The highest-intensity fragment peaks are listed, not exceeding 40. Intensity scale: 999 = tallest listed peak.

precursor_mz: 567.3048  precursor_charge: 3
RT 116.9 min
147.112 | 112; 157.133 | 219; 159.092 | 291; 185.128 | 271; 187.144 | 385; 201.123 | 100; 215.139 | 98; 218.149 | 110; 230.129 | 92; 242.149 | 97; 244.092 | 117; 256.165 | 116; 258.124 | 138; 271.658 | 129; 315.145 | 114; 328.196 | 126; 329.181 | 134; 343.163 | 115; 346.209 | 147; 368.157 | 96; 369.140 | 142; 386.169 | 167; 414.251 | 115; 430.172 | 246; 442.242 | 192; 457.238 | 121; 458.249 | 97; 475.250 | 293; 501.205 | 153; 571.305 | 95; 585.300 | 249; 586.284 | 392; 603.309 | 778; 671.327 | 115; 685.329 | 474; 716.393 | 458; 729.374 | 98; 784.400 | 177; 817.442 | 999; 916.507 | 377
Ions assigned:
m/z 147.11: y1
m/z 218.15: y2
m/z 346.21: y3
m/z 475.25: y4
m/z 603.31: y5
m/z 716.39: y6
m/z 817.44: y7
m/z 916.51: y8
m/z 185.13: b2
m/z 256.17: b3
m/z 442.24: b4
m/z 685.33: b6
m/z 784.40: b7
m/z 201.12: y2-NH3
m/z 328.20: y3-H2O
m/z 329.18: y3-NH3
m/z 457.24: y4-H2O
m/z 585.30: y5-H2O
m/z 586.28: y5-NH3
m/z 157.13: a2
m/z 414.25: a4
m/z 187.14: int. TI-CO
m/z 215.14: int. TI
m/z 230.13: int. AW-CO
m/z 242.15: int. IQ
m/z 244.09: int. QD
m/z 258.12: int. AW
m/z 315.15: int. WQ
m/z 343.16: int. QDV
m/z 368.16: int. QEQ-H2O
m/z 386.17: int. QEQ
m/z 430.17: int. WQD
m/z 501.21: int. AWQD
m/z 159.09: imm W
Peptide: LAAWQDVVTIQEQAK 0.99
Elemental formula: C76H122N20O24 | Precursor error: -0.9 ppm | Matched intensity: 92% | Bonds covered: 12 of 14 | Protein: Outer membrane protein (B9G79_04065, A0A1Z3ND76) | Residues: 173-187 | Residues whose order the peaks leave open: L1-A2, Q5-D6

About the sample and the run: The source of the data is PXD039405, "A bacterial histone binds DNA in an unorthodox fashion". Proteolytic enzyme: trypsin. Note that fragmentation was by HCD.